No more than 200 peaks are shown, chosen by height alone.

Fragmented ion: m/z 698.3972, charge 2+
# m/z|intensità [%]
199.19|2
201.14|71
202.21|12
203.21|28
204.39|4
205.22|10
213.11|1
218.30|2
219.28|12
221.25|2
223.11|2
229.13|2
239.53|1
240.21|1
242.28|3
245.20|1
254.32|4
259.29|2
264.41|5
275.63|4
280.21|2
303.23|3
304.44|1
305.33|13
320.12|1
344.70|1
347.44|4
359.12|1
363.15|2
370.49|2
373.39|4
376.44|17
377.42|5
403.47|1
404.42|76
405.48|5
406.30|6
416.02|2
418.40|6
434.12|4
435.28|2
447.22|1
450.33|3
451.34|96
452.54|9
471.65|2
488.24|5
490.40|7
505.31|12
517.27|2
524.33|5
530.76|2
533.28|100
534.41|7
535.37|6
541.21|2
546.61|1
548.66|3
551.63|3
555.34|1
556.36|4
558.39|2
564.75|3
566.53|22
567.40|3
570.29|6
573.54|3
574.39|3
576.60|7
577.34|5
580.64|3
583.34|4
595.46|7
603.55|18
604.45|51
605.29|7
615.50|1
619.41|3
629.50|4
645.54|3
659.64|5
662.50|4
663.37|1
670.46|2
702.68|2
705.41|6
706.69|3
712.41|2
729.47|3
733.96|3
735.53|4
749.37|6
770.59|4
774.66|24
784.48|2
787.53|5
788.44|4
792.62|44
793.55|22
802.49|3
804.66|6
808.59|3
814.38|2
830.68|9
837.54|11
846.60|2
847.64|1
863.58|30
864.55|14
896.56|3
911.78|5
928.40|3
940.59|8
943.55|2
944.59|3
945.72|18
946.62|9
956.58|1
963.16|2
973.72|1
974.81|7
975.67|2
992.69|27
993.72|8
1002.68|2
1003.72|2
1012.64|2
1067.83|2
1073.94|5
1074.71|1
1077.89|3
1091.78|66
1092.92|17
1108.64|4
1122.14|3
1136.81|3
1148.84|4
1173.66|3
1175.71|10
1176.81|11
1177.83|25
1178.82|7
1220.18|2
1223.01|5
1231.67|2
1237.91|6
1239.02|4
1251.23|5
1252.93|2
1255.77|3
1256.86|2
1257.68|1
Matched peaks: 451.34 (y1 +K(itraq8)); 566.53 (y2 +D); 792.62 (y4 +PE); 863.58 (y5 +A); 992.69 (y6 +E); 404.42 (b1 +(itraq8)-V); 533.28 (b2 +E); 604.45 (b3 +A); 830.68 (b5 +PE); 945.72 (b6 +D); 774.66 (y4-18); 846.60 (y5-17); 376.44 (a1); 505.31 (a2); 405.48 (b1+i); 452.54 (y1+i); 534.41 (b2+i); 567.40 (y2+i); 605.29 (b3+i); 793.55 (y4+i); 847.64 (y5-17+i); 864.55 (y5+i); 946.62 (b6+i); 993.72 (y6+i)
Candidate: (itraq8)-VEAPEDK(itraq8) [fairly confident, 95%]
Mods: an iTRAQ 8-plex tag on the N-terminus and an iTRAQ 8-plex tag on K7
Calculated monoisotopic mass: 1394.7867 Da
Precursor mass error: -4.9 ppm
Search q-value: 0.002
Protein: Heat shock 70 kDa protein 4L (Hspa4l, F7F2F3)
Residues: 972-978
Order taken from the database: P4-E5

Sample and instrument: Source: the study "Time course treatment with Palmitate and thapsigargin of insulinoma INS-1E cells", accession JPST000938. Organism: Rattus rattus. Protease: trypsin. The fragmentation method was CID, and the measurements were made on LTQ Orbitrap Velos. The fragment scans are low resolution (about ±0.5 m/z).